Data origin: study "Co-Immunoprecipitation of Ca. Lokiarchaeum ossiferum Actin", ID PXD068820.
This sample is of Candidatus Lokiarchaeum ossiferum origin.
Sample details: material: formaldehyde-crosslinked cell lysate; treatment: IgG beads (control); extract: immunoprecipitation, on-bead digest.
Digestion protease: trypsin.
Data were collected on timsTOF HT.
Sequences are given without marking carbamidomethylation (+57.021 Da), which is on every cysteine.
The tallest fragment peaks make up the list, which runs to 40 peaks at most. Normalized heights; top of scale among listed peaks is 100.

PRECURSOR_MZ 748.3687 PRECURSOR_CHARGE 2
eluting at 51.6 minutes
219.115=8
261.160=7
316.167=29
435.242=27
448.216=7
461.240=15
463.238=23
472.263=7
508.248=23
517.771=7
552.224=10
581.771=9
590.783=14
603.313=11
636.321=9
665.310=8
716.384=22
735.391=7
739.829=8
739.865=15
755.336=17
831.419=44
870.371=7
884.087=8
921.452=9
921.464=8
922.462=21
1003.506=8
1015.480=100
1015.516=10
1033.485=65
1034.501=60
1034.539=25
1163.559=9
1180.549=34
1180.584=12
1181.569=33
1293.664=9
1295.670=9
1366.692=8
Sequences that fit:
* MALFW(+15.99)DLDQVNK 90%
Modified residues: oxidation on W5
Mass error: +3.4 ppm
Share of listed intensity explained: 59%
Bond coverage: 7 of 11
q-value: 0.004
Protein's organism: Candidatus Lokiarchaeum
Observed mass: 1494.723 Da
Order taken from the database: M1-A2, D8-V10, N11-K12
Matched peaks:
- 1015.480: y(8)-H2O+
- 1033.485: y(8)+
- 831.419: y(7)+
- 1180.549: y(9)+
- 316.167: b(3)+
- 435.242: a(4)+
- 508.248: y(8)-H2O++
- 463.238: b(4)+
- 716.384: y(6)+
- 739.865: precursor-NH3++
- 590.783: y(9)++
- 603.313: y(5)+
- 581.771: y(9)-H2O++
- 1293.664: y(10)+
- 1163.559: y(9)-NH3+
- 665.310: b(5)+
- 261.160: y(2)+